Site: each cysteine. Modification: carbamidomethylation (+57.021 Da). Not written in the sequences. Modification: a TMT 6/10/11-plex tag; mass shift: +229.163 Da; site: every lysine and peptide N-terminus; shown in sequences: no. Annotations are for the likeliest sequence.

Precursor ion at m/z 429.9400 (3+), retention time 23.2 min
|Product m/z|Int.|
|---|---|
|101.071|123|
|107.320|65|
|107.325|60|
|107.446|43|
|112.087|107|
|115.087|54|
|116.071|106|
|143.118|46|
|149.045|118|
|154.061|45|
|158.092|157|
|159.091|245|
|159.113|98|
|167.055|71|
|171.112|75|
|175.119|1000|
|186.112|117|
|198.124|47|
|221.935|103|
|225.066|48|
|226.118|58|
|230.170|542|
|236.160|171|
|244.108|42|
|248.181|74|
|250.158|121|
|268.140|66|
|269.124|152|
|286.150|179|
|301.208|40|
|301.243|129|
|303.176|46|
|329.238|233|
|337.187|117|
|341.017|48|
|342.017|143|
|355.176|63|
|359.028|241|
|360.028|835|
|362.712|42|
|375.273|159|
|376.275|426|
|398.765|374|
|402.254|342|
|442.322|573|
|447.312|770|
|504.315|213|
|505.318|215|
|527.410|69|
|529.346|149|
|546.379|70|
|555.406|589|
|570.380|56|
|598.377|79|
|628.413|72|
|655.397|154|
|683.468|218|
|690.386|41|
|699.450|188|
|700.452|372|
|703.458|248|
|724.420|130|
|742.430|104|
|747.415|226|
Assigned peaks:
- y1, 376.275
- y2, 447.312
- y3, 546.379
- b1, 301.208
- b2, 402.254
- b4, 598.377
- b5, 655.397
- b6, 742.430
- b6-H2O, 724.420
- a4, 570.380
- intact tag, 230.170
Likeliest peptide: ATPVGSVAK
Certainty: 99%
PTMs: only the fixed ones
Monoisotopic mass: 1286.7964 Da
Mass error: +1.4 ppm
Cleavages seen: 7 of 8
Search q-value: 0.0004
Precursor neutral mass: 1286.798 Da

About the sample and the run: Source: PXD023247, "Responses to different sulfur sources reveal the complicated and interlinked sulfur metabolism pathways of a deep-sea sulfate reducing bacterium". Organism of origin: Oceanidesulfovibrio marinus. Conditions of this sample: run type: fraction series; strain: CS1; material: cells. The digestion used trypsin. MS/MS on Q Exactive Plus, fragmentation by HCD.